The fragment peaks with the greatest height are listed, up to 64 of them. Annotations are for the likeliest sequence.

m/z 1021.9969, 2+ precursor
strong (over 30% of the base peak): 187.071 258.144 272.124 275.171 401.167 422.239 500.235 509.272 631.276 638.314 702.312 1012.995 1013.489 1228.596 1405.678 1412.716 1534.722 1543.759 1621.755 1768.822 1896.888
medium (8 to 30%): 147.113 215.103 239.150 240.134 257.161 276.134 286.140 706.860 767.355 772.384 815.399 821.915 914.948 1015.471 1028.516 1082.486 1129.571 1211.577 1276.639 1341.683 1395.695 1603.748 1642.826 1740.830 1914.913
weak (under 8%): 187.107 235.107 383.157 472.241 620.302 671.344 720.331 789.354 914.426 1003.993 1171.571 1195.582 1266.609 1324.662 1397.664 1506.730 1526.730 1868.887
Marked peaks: y1 = 147.113, y2 = 275.171, y3 = 422.239, y4 = 509.272, y5 = 638.314, y6 = 767.355, y7 = 914.426, y8 = 1015.471, y9 = 1171.571, y10 = 1228.596, y11 = 1341.683, y11^2 = 671.344, y12 = 1412.716, y12^2 = 706.860, y13 = 1543.759, y13^2 = 772.384, y14 = 1642.826, y14^2 = 821.915, y16^2 = 914.948, b2 = 215.103, b3 = 272.124, b4 = 401.167, b5 = 500.235, b6 = 631.276, b7 = 702.312, b8 = 815.399, b10 = 1028.516, b11 = 1129.571, b12 = 1276.639, b13 = 1405.678, b14 = 1534.722, b15 = 1621.755, b16 = 1768.822, b17 = 1896.888, y2-H2O = 257.161, y2-NH3 = 258.144, y5-H2O = 620.302, y10-NH3 = 1211.577, y11-NH3 = 1324.662, y12-NH3 = 1395.695, y13-NH3 = 1526.730, b4-H2O = 383.157, b15-H2O = 1603.748, a2 = 187.107, a5 = 472.241, a14 = 1506.730, a16 = 1740.830, a17 = 1868.887, p-H2O^2 = 1012.995, p-NH3^2 = 1013.489, internal GE = 187.071, internal SF = 235.107, internal FQ = 276.134, internal VGE = 286.140
Assignment: (+27.99)-SVGEVMAIGRTFEESFQK
Confidence: 0.85
Alternative assignments: something unlisted, probability 0.15
Mods: formylation on the N-terminus
Elemental formula: C89H139N23O30S
Calculated mass: 2041.9779 Da
Precursor mass error: +0.7 ppm
Share of listed intensity explained: 95%
Source protein: Carbamoyl-phosphate synthase [ammonia], mitochondrial (Cps1, Q8C196)
Protein positions: 794-811
Observed mass: 2041.979 Da
Stretches of unproven order: S1-V2

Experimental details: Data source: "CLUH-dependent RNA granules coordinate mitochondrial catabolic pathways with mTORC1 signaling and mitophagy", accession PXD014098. The biological source of the sample is Mus musculus. Sample conditions: material: primary hepatocytes; genotype: liver-specific Cluh knockout. The peptides result from digestion with trypsin. The fragmentation method was HCD, and the measurements were made on Q Exactive.